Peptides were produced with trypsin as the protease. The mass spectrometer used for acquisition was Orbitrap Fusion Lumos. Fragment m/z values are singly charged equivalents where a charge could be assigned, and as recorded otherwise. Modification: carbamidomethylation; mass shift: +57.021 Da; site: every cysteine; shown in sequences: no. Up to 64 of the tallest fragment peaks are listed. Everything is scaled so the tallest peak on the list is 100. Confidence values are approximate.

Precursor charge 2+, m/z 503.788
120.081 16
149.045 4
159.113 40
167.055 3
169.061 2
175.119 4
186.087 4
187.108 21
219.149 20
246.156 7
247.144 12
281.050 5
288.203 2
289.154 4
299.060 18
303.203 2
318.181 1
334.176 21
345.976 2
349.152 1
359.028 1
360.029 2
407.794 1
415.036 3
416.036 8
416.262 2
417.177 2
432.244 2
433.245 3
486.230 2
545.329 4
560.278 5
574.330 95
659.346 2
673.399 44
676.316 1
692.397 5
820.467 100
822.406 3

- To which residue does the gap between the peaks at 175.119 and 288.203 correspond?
  The interval measures 113.084 and matches leucine or isoleucine (L/I), residue mass 113.084.

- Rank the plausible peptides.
  1. SVFVASQLR - very strong, 99%

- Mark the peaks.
  175.12 = y1 | 288.20 = y2 | 416.26 = y3 | 574.33 = y5 | 673.40 = y6 | 820.47 = y7 | 187.11 = b2 | 334.18 = b3 | 433.25 = b4 | 159.11 = a2 | 219.15 = VF-CO internal | 247.14 = VF internal | 318.18 = FVA internal | 120.08 = imm F

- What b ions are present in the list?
  b2, b3 and b4.

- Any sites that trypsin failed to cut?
  Count: 0.